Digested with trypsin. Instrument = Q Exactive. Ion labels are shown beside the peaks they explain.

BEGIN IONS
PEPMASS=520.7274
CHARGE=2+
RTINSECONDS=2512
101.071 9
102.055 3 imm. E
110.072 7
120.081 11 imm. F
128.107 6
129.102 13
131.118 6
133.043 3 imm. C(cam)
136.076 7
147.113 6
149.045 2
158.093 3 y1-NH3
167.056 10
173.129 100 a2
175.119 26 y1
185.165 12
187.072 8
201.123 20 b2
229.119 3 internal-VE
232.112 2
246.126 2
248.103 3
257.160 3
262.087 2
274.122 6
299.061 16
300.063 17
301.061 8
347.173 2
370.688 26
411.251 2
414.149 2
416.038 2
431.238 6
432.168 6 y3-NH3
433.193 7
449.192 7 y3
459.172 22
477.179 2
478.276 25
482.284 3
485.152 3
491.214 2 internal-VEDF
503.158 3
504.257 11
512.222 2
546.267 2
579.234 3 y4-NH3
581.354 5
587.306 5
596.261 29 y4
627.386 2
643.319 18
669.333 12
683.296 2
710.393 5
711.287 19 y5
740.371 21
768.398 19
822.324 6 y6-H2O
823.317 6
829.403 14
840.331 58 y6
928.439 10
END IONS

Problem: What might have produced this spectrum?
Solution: TVEDFC[+57.0215]NR (confident, 99%)

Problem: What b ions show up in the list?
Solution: b2.

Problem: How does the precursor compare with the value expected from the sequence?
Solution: Error in ppm: +0.9 (calculated m/z 520.7269).

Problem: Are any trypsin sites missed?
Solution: None present.

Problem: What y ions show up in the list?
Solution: y1, y3, y4, y5 and y6.